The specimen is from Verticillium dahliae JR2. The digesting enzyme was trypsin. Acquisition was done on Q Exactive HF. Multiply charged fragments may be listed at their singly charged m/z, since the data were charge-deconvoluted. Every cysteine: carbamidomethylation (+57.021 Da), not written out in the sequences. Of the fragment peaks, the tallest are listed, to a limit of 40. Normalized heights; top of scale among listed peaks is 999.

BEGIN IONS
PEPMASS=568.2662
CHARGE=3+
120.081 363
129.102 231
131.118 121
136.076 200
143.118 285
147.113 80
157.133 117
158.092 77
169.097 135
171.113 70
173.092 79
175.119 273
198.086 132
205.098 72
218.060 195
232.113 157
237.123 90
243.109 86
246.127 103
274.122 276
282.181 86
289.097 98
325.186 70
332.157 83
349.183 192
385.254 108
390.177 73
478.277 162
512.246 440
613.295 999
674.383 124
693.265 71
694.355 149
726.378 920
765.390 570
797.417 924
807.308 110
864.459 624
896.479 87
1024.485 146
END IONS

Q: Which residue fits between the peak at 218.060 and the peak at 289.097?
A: Observed difference: 71.037. Matching residue: alanine (A). Residue mass: 71.037.

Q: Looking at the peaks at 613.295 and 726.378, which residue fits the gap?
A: Spacing 113.083 -> leucine or isoleucine (L/I), residue mass 113.084.

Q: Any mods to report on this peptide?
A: Nope.

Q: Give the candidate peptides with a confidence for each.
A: GCAEFGANVAITYSSR
ID confidence: 99%

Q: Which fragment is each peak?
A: {"120.081": "immonium F", "136.076": "immonium Y", "143.118": "internal-VA-CO", "158.092": "y1-NH3", "171.113": "internal-VA", "175.119": "y1", "205.098": "internal-FG", "218.060": "b2", "243.109": "internal-GAN", "289.097": "b3", "332.157": "y3-NH3", "349.183": "y3", "390.177": "internal-FGAN", "512.246": "y4", "613.295": "y5", "693.265": "b7", "726.378": "y6", "797.417": "y7", "807.308": "b8", "896.479": "y8"}

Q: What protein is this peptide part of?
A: L-xylulose reductase (BJF96_g3324, A0A2J8C9H0), residues 39 to 54.